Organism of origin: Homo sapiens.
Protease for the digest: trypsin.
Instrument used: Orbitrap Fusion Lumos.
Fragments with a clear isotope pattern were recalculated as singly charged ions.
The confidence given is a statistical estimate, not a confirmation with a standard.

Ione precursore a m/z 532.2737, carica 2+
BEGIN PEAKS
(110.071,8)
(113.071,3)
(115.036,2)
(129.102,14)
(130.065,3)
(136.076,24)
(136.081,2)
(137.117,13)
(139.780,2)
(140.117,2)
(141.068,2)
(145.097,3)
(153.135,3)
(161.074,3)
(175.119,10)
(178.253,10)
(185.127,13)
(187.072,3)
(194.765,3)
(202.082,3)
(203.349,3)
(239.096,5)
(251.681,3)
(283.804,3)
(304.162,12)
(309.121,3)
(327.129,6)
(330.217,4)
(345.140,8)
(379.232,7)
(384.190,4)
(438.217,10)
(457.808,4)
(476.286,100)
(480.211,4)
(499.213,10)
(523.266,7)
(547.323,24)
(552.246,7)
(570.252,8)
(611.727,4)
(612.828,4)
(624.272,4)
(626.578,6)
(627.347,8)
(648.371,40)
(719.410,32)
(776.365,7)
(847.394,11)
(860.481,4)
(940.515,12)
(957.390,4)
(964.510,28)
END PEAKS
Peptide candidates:
1. ADGTATAPPPR[+10.0083] | 0.99
PTMs: a heavy SILAC label on R11
Backbone bonds with an ion: 7 of 10
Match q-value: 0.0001
Protein: E3 ubiquitin-protein ligase HUWE1 (HUWE1, Q7Z6Z7)
Position in protein: 707-717
Fragment ions: y1 at 185.13, b2 at 187.07, b4-18 at 327.13, b4 at 345.14, y3 at 379.23, y4 at 476.29, b6-18 at 499.21, parent-18^2 at 523.27, y5 at 547.32, b7-18 at 570.25, y6 at 648.37, y7 at 719.41